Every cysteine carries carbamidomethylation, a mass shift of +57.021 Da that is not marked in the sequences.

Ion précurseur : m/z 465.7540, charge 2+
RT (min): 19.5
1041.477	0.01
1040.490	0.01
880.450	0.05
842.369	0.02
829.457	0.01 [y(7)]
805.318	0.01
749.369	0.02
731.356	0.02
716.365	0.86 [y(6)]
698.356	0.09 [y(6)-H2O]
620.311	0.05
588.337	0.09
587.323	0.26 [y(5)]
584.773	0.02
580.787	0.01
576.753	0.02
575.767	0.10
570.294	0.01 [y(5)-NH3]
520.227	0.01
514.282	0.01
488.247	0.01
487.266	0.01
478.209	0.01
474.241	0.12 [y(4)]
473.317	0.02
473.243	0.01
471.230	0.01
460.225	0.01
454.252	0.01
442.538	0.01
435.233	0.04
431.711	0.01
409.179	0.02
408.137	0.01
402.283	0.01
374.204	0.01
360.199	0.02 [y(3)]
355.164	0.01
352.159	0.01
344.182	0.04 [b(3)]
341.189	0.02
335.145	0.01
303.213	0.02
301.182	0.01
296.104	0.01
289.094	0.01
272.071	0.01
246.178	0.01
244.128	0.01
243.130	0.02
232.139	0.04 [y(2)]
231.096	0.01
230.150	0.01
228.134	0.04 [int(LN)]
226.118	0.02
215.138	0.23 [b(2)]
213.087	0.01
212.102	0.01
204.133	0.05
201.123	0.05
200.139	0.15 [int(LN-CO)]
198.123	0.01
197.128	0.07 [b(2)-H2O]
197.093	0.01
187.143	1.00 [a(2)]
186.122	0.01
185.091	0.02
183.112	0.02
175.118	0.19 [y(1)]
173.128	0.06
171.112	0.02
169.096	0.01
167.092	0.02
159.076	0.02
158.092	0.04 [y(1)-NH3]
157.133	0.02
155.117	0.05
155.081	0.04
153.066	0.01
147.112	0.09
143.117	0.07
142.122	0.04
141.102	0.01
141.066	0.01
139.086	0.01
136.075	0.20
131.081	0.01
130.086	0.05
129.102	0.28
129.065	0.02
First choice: TIELNQGR (99%)
Mods: none | Chemical formula: C38H67N13O14 | Monoisotopic mass: 929.4930 Da | Error: +0.4 ppm | From protein: Protein fucoxanthin chlorophyll a/c protein (Lhcf9, B7G955) | Location: 168-175 | Species: Phaeodactylum tricornutum

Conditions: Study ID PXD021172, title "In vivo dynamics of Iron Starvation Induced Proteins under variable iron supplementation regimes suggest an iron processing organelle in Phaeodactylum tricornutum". Organism(s): Phaeodactylum tricornutum. The protease used was trypsin. The instrument in this experiment was Q Exactive Plus.